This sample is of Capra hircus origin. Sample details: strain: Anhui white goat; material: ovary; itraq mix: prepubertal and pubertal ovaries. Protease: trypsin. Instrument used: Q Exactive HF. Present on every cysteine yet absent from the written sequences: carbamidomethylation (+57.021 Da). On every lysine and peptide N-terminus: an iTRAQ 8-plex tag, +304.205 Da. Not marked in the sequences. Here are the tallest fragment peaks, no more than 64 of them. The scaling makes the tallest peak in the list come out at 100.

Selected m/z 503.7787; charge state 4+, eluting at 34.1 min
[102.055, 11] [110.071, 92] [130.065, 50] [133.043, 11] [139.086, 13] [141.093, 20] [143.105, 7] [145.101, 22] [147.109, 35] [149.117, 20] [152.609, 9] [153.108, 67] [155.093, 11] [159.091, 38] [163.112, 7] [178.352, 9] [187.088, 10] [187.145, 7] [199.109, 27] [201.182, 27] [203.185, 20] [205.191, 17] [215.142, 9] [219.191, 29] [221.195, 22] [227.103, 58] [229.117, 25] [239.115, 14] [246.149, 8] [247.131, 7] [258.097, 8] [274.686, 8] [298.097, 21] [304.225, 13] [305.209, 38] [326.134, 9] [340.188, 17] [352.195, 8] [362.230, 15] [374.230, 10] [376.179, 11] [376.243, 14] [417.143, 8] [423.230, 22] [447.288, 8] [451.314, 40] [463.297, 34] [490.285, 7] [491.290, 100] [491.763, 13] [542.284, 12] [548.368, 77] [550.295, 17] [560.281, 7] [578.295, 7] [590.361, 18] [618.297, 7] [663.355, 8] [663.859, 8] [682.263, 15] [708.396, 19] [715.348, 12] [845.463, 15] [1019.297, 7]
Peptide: WVPEITHHCPK
Est. probability: 99%
Other possibilities: none
Chemical formula: C78[13C]14H142N24[15N]2O22S
Monoisotopic mass: 2011.0923 Da
Mass error: -3.3 ppm
Matched intensity: 45%
Bond coverage: 9 of 10
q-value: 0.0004
Order not fixed by the main ion series: E4-I5
Peak assignments:
mz,ion
102.055,immonium E
110.071,immonium H
133.043,immonium C(cam)
159.091,immonium W
274.686,y2++
305.209,intact tag
340.188,internal-PEI
352.195,internal-ITH
423.230,y4++
451.314,y1
463.297,a1
491.290,b1
491.763,y5++
542.284,y6++
548.368,y2
578.295,internal-PEITH
590.361,b2
663.355,y8++
663.859,y8++ isotope
708.396,y3
715.348,internal-PEITHH
845.463,y4